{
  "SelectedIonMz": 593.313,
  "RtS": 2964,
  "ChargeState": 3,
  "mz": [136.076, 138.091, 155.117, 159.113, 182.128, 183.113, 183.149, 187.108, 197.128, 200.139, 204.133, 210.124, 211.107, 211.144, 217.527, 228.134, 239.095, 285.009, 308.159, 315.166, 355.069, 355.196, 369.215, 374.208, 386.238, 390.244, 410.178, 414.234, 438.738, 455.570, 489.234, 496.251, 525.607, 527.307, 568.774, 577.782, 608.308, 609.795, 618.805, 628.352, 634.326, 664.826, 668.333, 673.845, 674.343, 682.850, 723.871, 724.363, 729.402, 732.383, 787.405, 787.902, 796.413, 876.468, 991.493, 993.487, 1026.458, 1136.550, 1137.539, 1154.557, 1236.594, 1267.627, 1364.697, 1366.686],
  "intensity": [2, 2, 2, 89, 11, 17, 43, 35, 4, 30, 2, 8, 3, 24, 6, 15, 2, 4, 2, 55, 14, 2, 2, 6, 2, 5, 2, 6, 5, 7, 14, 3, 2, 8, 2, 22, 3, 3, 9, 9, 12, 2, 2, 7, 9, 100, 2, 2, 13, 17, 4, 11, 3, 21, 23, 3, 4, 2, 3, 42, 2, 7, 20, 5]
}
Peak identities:
* 390.244 = y3
* 527.307 = y4
* 628.352 = y5
* 729.402 = y6
* 876.468 = y7
* 438.738 = y7++
* 991.493 = y8
* 496.251 = y8++
* 1154.557 = y9
* 577.782 = y9++
* 634.326 = y10++
* 1364.697 = y11
* 682.850 = y11++
* 732.383 = y12++
* 796.413 = y13++
* 187.108 = b2
* 315.166 = b3
* 414.234 = b4
* 1136.550 = y9-H2O
* 1137.539 = y9-NH3
* 568.774 = y9-H2O++
* 673.845 = y11-H2O++
* 674.343 = y11-NH3++
* 723.871 = y12-NH3++
* 787.405 = y13-H2O++
* 787.902 = y13-NH3++
* 159.113 = a2
* 386.238 = a4
* 183.149 = internal PI-CO
* 197.128 = internal VP
* 200.139 = internal VQ-CO
* 211.144 = internal PI
* 228.134 = internal VQ
* 374.208 = internal PIY
* 489.234 = internal PIYD
* 136.076 = Imm-Y
Proposed peptide: SVQVPIYDFTTHSRK
Probability: 99%
Chemical formula: C80H124N22O24
Protein match: Uridine-cytidine kinase-like 1 (Uckl1, Q91YL3)
Location: 177-191
Protein's organism: Mus musculus
Order taken from the database: S1-V2, S13-K15

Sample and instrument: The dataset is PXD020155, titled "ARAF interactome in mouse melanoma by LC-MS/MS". Origin (species): Mus musculus. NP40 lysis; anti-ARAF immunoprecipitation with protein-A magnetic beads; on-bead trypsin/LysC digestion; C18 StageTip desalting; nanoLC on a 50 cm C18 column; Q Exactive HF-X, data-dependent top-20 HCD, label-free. Recorded for this sample: strain: NRAS-mutated mouse melanoma cells; material: cultured melanoma cells; medium: HAM F-12 with 10% fetal bovine serum; extract: anti-ARAF immunoprecipitation, on-bead tryptic digest. The proteins had been digested by trypsin. The instrument in this experiment was Q Exactive HF-X; ions were fragmented by HCD.